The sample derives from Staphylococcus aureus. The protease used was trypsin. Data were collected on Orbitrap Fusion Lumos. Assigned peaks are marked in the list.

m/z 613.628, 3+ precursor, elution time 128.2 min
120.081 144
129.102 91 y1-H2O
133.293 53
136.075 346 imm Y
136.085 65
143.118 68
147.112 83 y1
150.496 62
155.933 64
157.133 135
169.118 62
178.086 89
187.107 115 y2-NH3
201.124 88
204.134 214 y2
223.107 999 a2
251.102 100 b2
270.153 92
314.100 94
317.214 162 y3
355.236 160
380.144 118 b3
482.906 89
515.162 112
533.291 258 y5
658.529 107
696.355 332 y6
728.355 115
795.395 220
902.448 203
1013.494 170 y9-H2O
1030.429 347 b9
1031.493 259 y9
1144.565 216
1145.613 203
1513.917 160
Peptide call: SYESDILEALYTDLGK, carrying a sodium ion in place of a proton (+21.982 Da) at an undetermined site
Chance of being right: 0.90
Observed mass: 1837.862 Da